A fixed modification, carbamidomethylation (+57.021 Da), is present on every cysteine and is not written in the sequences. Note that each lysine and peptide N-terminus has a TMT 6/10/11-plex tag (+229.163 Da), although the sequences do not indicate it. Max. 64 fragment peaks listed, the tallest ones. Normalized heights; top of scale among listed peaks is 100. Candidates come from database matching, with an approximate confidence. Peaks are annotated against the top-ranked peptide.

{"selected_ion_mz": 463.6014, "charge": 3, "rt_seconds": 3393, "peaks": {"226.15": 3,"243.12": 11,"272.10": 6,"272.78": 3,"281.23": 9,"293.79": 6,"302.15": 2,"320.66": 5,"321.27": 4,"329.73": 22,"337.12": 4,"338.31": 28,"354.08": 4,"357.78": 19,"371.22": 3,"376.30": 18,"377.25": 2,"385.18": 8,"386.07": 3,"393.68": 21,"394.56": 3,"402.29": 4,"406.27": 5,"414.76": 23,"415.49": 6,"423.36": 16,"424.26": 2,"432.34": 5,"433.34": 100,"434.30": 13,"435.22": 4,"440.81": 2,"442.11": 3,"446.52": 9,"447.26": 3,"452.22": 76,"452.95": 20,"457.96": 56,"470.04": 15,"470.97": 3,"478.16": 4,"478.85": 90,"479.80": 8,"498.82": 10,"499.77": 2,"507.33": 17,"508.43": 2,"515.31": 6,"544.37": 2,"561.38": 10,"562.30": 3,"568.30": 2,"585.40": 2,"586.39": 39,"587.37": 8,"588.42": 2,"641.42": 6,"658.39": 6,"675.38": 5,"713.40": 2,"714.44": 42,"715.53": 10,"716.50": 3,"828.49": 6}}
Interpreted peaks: y1 at 376.30; y2 at 433.34; y3 at 561.38; y3^2 at 281.23; y4 at 675.38; y4^2 at 338.31; y5^2 at 402.29; b3 at 515.31; b4 at 586.39; b4^2 at 293.79; b5 at 714.44; b5^2 at 357.78; b6 at 828.49; b6^2 at 414.76; b7^2 at 478.85; b8^2 at 507.33; y3-NH3 at 544.37; b7-H2O^2 at 470.04; prec-H2O^3 at 457.96; y1 13C at 377.25; y2 13C at 434.30; y3 13C at 562.30; b4 13C at 587.37; b5 13C at 715.53
ID: VEGAQNQGK (99%)
PTMs: only the fixed ones
Precursor error: -0.1 ppm
Cleavages seen: 6 of 8
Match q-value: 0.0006
Source protein: Ribosome-binding protein 1 (RRBP1, Q9P2E9)
Organism: Homo sapiens

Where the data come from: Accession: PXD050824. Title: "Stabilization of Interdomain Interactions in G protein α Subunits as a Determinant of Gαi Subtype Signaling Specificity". This one is from Homo sapiens. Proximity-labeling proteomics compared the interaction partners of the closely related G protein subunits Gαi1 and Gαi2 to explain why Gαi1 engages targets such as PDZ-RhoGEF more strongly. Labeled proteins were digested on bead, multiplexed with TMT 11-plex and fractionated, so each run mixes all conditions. The enzyme used for digestion was trypsin. Acquisition details: instrument Orbitrap Fusion, fragmentation CID. Fragment m/z values are accurate only to about 0.5.